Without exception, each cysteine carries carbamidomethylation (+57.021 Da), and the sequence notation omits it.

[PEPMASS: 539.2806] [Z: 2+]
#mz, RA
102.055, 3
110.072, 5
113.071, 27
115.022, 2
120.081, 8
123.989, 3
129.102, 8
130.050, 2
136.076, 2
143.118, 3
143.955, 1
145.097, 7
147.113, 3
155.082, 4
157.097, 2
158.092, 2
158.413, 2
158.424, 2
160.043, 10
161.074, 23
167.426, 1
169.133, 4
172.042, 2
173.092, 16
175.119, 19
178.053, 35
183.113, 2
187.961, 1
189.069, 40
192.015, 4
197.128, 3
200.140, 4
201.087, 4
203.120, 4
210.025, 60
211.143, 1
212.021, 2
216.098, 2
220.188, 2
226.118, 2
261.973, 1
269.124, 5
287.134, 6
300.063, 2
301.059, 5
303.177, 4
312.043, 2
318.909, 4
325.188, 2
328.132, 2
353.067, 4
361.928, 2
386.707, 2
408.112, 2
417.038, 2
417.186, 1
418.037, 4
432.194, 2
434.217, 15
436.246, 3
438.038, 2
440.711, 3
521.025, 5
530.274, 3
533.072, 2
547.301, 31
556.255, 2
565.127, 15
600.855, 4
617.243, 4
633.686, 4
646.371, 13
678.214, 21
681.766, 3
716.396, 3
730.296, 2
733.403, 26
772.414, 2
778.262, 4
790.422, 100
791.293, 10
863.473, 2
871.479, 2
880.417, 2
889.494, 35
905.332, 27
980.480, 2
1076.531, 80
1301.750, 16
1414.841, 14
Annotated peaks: 790.422 (y7) | 189.069 (b2) | 889.494 (y8) | 547.301 (y4) | 733.403 (y6) | 161.074 (a2) | 175.119 (y1) | 434.217 (y3) | 646.371 (y5) | 303.177 (y2) | 436.246 (y8-H2O²⁺) | 530.274 (p-H2O²⁺) | 772.414 (y7-H2O) | 386.707 (y7-H2O²⁺) | 871.479 (y8-H2O) | 432.194 (b5) | 158.092 (y1-NH3)
Putative peptide: GMVGSVLMQR, 0.99
Share of listed intensity explained: 39% | Backbone bonds with an ion: 8 of 9 | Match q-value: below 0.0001 | Protein: Aspartate-semialdehyde dehydrogenase (asd, P0A9R0)

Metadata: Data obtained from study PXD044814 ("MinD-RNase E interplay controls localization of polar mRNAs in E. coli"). organism=Escherichia coli. Sample details: strain: chi1488 (minicell-producing); material: minicells (cell poles); extract: anti-GFP pull-down of MS2-GFP-bound RNA, on-bead tryptic digest. The proteins had been digested by trypsin. Instrument used: Q Exactive Plus. Note that fragments of known charge are reported as if singly charged.